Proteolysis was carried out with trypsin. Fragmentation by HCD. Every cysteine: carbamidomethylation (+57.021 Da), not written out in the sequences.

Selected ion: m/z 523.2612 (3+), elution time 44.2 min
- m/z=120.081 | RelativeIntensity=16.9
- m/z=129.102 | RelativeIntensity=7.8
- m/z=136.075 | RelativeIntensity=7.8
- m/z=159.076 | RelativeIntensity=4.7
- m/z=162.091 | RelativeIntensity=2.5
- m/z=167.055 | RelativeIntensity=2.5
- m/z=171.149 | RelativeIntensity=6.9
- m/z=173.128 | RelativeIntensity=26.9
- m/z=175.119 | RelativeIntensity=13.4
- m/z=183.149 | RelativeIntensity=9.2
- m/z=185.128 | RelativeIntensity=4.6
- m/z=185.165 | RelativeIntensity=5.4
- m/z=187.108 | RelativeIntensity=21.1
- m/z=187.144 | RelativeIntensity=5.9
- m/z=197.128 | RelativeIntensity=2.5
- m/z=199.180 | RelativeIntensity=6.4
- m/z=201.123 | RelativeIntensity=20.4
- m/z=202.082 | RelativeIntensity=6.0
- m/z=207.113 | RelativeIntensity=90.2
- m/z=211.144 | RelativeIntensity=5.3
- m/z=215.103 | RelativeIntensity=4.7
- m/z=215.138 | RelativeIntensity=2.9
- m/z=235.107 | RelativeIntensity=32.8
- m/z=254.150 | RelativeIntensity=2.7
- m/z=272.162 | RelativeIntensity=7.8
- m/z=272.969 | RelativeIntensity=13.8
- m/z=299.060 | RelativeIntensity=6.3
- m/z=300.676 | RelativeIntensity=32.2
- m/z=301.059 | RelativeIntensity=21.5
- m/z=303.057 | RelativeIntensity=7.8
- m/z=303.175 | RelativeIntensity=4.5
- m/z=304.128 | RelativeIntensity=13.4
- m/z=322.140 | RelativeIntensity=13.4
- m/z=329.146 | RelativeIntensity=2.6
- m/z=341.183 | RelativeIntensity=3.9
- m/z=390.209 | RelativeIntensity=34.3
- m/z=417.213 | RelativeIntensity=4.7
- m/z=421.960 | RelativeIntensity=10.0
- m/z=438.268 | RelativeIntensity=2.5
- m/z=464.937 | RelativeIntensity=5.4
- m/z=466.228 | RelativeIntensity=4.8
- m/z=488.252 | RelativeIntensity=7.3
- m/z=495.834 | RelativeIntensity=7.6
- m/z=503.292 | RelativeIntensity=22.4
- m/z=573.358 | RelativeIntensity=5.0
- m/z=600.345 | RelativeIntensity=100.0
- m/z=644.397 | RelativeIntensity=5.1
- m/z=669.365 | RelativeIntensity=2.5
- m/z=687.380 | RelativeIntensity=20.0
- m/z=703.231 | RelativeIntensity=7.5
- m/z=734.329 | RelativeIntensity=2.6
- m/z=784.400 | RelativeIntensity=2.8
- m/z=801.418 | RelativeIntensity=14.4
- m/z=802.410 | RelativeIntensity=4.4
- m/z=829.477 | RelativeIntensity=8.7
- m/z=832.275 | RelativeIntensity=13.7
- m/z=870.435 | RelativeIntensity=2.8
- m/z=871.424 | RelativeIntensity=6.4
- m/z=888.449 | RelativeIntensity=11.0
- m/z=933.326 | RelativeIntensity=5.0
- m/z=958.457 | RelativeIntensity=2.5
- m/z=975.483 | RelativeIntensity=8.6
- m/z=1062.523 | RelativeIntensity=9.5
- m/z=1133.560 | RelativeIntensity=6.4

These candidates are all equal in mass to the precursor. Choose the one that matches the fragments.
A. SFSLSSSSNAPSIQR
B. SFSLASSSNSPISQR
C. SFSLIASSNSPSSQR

SFSLASSSNSPISQR, listed as B. A count of matched b and y ions gives 8 for A, 14 for B and 6 for C.

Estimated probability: 99%
Assigned peaks: 175.119: y1; 303.175: y2; 390.209: y3; 503.292: y4; 600.345: y5; 300.676: y5^2+; 687.380: y6; 801.418: y7; 888.449: y8; 975.483: y9; 1062.523: y10; 1133.560: y11; 235.107: b2; 322.140: b3; 669.365: y6-18; 784.400: y7-17; 870.435: y8-18; 871.424: y8-17; 958.457: y9-17; 304.128: b3-18; 417.213: b4-18; 207.113: a2; 159.076: int. AS; 173.128: int. SL-28; 183.149: int. PI-28; 185.128: int. LA; 201.123: int. SL; 202.082: int. SN; 211.144: int. PI; 254.150: int. SLA-18; 272.162: int. SLA; 120.081: immonium F